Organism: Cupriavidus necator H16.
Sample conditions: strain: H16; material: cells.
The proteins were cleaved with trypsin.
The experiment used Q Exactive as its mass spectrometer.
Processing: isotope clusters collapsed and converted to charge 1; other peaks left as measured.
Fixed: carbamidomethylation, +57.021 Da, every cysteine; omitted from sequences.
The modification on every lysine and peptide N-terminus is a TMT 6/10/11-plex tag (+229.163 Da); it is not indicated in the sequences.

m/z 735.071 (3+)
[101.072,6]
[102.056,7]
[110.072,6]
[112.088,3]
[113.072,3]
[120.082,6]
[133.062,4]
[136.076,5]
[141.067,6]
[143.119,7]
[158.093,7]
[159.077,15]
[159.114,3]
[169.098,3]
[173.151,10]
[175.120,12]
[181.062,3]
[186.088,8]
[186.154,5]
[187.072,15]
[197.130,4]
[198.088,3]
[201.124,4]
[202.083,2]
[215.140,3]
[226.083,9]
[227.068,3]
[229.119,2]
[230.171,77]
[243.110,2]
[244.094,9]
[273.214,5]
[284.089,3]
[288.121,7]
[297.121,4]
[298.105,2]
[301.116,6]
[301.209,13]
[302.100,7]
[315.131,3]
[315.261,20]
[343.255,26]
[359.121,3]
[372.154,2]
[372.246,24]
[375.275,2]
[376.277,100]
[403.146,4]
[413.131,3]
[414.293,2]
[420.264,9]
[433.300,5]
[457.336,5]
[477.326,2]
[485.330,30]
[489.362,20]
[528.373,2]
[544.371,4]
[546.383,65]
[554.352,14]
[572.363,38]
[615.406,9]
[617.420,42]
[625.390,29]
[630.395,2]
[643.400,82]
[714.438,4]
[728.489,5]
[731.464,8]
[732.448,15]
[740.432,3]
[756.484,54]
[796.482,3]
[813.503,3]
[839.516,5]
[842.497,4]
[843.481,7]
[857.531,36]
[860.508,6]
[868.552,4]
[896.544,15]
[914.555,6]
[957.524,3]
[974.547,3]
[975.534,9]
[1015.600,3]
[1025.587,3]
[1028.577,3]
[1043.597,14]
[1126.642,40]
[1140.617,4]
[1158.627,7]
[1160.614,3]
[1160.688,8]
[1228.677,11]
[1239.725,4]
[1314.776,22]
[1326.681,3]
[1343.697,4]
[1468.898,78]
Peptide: AAISALTGENADQN[Deamidated]AGIK
Certainty: fair, 70%
Alternative assignments: AAISALTGENADQ[Deamidated]NAGIK, speculative, 25%
These differ only in where the modification sits.
Taxon: Cupriavidus necator | Precursor neutral mass: 2202.191 Da
Ion assignments for the first candidate:
y1: 376.277
b5: 643.400
whole tag: 230.171
y3: 546.383
b6: 756.484
y4: 617.420
b4: 572.363
b7: 857.531
b3: 485.330
b5-H2O: 625.390
b2: 372.246
y2: 489.362
int GE: 187.072
int SA: 159.077
y5: 732.448
b8-H2O: 896.544
b4-H2O: 554.352
b9: 1043.597
b1: 301.209
b11: 1228.677
int EN: 244.094
a5: 615.406
y7: 975.534
int EN-H2O: 226.083
int NA: 186.088
int TGE: 288.121
int NA-CO: 158.093
y6-NH3: 843.481
E immonium: 102.056
y6: 860.508
Q immonium: 101.072
int SA-H2O: 141.067
int GEN: 301.116
b8: 914.555
a6: 728.489
a3: 457.336
b7-H2O: 839.516
a1: 273.214
b10-NH3: 1140.617
int LT-H2O: 197.130
a4: 544.371
int ENA-H2O: 297.121
int IS: 201.124
b12: 1343.697
a9: 1015.600
b12-NH3: 1326.681
int LT: 215.140
int ENA: 315.131
b9-H2O: 1025.587
y7-H2O: 957.524
int DQN[Deamidated]: 359.121
y9: 1160.614
int GENA: 372.154
y3-H2O: 528.373